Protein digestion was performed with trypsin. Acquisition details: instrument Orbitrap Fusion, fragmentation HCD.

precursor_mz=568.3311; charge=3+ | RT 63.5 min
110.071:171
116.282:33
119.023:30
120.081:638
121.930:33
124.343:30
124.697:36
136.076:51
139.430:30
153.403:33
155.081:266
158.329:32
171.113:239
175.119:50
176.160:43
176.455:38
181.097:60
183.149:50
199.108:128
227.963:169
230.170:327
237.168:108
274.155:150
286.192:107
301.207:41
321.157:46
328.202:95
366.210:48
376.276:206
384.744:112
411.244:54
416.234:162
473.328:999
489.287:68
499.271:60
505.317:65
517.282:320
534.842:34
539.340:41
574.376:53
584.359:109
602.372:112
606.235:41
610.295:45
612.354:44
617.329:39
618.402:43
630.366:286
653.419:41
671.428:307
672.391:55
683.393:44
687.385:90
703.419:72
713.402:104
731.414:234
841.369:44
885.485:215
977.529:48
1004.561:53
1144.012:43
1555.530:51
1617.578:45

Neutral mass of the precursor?
First m/z − 1.00728, then × 3: 1701.971 Da.

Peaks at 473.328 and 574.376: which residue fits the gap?
The distance between the peaks is 101.048, which fits the residue mass of threonine (T), 101.048.

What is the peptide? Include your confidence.
[TMT6plex]-ADTITPGFPTPK[TMT6plex]
Posterior probability: 99%

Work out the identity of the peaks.
120.081 (F immonium), 155.081 (PG internal), 171.113 (TP-CO internal), 181.097 (TP-H2O internal), 199.108 (TP internal), 230.170 (whole tag), 237.168 (y2++), 301.207 (b1), 376.276 (y1), 416.234 (b2), 473.328 (y2), 489.287 (a3), 499.271 (b3-H2O), 517.282 (b3), 574.376 (y3), 602.372 (a4), 612.354 (b4-H2O), 630.366 (b4), 653.419 (y4-H2O), 671.428 (y4), 703.419 (a5), 713.402 (b5-H2O), 731.414 (b5), 885.485 (b7)

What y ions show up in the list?
y1, y2, y3 and y4.

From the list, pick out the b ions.
b1, b2, b3, b4, b5 and b7.

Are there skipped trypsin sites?
Missed sites: 0.

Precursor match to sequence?
The theoretical value, m/z 568.3308, yields a relative error of +0.4 ppm.